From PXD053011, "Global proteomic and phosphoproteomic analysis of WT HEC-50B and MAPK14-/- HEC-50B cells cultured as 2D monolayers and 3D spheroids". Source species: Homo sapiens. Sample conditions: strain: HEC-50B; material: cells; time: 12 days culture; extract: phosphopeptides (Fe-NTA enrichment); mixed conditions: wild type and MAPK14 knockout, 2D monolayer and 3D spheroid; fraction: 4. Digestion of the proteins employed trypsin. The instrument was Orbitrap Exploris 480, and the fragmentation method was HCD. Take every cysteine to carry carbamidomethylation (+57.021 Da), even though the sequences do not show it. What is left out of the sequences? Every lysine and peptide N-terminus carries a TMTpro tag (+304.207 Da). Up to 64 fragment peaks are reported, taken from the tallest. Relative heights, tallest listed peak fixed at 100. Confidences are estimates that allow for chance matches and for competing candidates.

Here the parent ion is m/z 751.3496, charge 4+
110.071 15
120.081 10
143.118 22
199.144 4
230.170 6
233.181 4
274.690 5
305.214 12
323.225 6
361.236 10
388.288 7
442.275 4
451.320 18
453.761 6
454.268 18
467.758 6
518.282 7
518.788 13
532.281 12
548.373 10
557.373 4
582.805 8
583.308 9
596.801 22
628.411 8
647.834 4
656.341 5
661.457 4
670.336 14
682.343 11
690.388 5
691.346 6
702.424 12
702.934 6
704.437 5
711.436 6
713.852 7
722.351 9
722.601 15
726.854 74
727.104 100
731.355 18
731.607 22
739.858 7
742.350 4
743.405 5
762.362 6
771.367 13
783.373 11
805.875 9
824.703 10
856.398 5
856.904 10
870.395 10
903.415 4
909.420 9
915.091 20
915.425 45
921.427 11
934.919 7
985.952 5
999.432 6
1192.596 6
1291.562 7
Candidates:
1. RIACEEEFSDS[Phospho]EEEGEGGRK (confident, 98%)
Mods: phosphorylation on S11
Molecular formula: C108[13C]14H195N30[15N]4O49PS
Monoisotopic mass: 3001.3622 Da
Explained intensity: 60%
Backbone bonds with an ion: 13 of 19
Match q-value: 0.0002
Observed mass: 3001.369 Da
Identified fragments:
ion	m/z
precursor-H3PO4++++ M+1	727.104
precursor-H3PO4++++	726.854
b7++	596.801
y6++	454.268
y1	451.320
b8++	670.336
y7++	518.788
b10++	771.367
tag ion	305.214
b6++	532.281
y12-H3PO4++	783.373
y14-H3PO4++	921.427
y10-H3PO4++	682.343
b12-H3PO4++	870.395
y4++	361.236
y13-H3PO4++	856.904
F immonium	120.081
y8++	583.308
b11-H3PO4++	805.875
b3-NH3	628.411
y11-H3PO4++	739.858
b13-H3PO4++	934.919
b9++	713.852
b7	1192.596
b5++	467.758
b10-H2O++	762.362
b3++	323.225
b14-H3PO4++	999.432
y15-H3PO4++	985.952
y4-NH3	704.437
b2-NH3	557.373
y9++	647.834